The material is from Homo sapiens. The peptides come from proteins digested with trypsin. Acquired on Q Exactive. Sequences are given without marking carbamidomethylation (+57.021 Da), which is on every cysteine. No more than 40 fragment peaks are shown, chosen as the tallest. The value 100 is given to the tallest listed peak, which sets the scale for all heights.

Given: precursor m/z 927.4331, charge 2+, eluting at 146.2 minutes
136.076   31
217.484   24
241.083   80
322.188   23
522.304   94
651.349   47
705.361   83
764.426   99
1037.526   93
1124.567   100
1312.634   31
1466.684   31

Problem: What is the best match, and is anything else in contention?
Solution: EEEGPSTSCILESLFR
Match confidence: 99%

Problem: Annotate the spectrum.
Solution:
b2-18	241.083
y2	322.188
y4	522.304
y5	651.349
y12^2	705.361
y6	764.426
y8	1037.526
y9	1124.567
y11	1312.634

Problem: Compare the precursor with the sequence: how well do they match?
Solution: The calculated m/z equals 927.4329; accordingly, the error equals +0.2 ppm.

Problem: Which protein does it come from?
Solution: Melanoma-associated antigen 1 (MAGEA1, P43355), residues 84 to 99.

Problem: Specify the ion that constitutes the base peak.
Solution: The ion at m/z 1124.567 is y9, corresponding to the last 9 residues (SCILESLFR), charge 1+.

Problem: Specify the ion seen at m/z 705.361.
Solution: m/z 705.361 corresponds to y12^2, i.e. the last 12 residues (PSTSCILESLFR), charge 2+.